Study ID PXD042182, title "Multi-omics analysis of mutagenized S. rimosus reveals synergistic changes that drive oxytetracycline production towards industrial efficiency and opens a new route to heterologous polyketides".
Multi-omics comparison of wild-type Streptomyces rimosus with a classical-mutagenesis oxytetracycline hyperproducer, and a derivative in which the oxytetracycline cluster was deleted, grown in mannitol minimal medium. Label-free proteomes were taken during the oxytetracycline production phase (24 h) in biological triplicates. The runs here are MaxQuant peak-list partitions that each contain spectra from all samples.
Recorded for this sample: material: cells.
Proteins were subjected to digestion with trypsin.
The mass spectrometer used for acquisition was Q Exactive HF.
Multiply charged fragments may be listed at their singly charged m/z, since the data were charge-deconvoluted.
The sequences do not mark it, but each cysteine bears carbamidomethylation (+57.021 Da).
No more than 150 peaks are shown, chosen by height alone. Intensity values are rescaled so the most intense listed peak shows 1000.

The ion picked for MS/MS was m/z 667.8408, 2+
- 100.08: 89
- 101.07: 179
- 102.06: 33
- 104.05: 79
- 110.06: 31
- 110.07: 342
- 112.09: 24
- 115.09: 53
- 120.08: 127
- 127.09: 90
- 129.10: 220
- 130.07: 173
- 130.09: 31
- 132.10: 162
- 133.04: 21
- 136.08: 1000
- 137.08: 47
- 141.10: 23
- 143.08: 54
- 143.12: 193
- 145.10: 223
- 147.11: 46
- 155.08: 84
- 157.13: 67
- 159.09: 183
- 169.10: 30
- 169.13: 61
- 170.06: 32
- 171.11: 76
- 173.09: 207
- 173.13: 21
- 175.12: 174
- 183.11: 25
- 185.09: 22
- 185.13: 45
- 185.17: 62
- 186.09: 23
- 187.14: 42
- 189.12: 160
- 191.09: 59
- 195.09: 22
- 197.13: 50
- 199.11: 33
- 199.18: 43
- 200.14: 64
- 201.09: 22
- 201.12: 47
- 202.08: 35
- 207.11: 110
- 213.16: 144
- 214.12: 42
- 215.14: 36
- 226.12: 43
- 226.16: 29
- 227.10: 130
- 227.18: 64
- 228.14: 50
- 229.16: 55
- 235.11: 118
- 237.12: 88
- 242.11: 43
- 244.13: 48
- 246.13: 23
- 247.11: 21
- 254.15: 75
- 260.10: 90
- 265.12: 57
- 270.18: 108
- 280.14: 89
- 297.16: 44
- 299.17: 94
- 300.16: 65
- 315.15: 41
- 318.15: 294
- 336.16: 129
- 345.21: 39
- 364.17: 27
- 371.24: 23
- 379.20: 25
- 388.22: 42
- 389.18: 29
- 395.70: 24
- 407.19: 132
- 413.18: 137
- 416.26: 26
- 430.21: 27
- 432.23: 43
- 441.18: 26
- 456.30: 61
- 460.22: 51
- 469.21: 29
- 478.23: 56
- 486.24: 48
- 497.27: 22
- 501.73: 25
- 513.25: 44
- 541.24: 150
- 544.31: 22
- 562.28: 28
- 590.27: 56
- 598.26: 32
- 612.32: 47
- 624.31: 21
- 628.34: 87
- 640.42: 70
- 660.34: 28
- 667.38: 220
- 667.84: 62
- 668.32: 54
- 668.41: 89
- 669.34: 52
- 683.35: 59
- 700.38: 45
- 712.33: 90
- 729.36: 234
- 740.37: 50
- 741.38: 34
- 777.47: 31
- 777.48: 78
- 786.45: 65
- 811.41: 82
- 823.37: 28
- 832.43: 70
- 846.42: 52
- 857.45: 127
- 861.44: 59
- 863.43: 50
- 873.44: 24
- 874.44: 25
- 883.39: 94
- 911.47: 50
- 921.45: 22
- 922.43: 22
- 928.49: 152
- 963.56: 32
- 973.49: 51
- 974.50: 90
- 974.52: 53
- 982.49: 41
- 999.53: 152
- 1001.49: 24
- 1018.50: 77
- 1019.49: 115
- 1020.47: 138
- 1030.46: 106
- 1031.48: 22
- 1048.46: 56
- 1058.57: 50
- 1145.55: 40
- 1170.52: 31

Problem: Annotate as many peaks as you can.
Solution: 132.10 y1 +L | 189.12 y2 +G | 729.36 y6 | 857.45 y7 +K | 928.49 y8 +A | 999.53 y9 +A | 173.09 b2 +AT | 336.16 b3 +Y | 407.19 b4 +A | 478.23 b5 +A | 1018.50 b9 | 171.11 y2-H2O | 299.17 y3-H2O | 300.16 y3-NH3 | 486.24 y4-NH3 | 712.33 y6-NH3 | 911.47 y8-NH3 | 982.49 y9-NH3 | 155.08 b2-H2O | 318.15 b3-H2O | 389.18 b4-H2O | 460.22 b5-H2O | 145.10 a2 | 379.20 a4 | 667.84 p++ | 413.18 int. PEW | 598.26 int. PEWQG | 101.07 imm. Q | 102.06 imm. E | 136.08 imm. Y | 159.09 imm. W | 137.08 imm. Y M+1

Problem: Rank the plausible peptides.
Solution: ATYAAKPEWQGL - 99%

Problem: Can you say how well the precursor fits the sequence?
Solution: With a calculated m/z of 667.8406, the error comes to +0.3 ppm.

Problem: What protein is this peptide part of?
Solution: Glucosamine-6-phosphate deaminase (nagB, A0ABY3YYK0), residues 249 to 260.

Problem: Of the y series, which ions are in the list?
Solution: y1, y2, y6, y7, y8 and y9.

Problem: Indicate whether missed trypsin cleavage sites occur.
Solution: Count: 0.